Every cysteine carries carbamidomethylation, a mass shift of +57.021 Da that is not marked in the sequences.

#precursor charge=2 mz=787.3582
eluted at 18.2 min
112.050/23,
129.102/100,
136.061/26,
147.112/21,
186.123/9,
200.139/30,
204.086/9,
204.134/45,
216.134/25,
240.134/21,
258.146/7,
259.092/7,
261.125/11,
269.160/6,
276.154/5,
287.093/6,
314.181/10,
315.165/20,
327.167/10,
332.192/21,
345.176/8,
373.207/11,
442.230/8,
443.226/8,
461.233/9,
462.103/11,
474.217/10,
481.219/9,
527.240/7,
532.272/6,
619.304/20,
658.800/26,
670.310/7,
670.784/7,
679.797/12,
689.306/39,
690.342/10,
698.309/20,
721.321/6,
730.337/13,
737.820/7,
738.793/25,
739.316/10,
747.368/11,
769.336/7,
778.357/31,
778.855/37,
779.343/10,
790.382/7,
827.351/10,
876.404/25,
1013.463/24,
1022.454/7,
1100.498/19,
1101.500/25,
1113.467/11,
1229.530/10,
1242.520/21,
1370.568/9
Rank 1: SKEESHEQSAEQGK, 99%
Modifications: none
Theoretical neutral mass: 1572.7016 Da
Mass error: +0.2 ppm
Explained intensity: 67%
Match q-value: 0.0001
Observed mass: 1572.702 Da
Identified fragments: y1 (147.112), y2 (204.134), y3 (332.192), y4 (461.233), y5 (532.272), y6 (619.304), y7 (747.368), y8 (876.404), y9 (1013.463), y10 (1100.498), y11 (1229.530), y12^2 (679.797), b2 (216.134), b3 (345.176), b4 (474.217), b6 (698.309), b7 (827.351), b10 (1113.467), b11 (1242.520), b12 (1370.568), y1-H2O (129.102), y2-H2O (186.123), y3-H2O (314.181), y3-NH3 (315.165), y4-H2O (443.226), y7-NH3 (730.337), y12-H2O^2 (670.784), b3-H2O (327.167), a6 (670.310), precursor-H2O^2 (778.357), int(KE-H2O) (240.134), int(KE) (258.146), int(EE) (259.092), precursor-H2O^2 iso1 (778.855), y10 iso1 (1101.500)

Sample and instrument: Organisms in this study: Macaca mulatta and Rattus norvegicus. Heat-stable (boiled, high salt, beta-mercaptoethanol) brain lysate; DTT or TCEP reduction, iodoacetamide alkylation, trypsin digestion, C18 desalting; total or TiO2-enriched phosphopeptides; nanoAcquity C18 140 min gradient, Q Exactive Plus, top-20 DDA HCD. The sample: material: dorsolateral prefrontal cortex; time: 7 years of age; age group: young; extract: heat-stable fraction, TiO2 phosphopeptide enrichment. Protease for the digest: trypsin.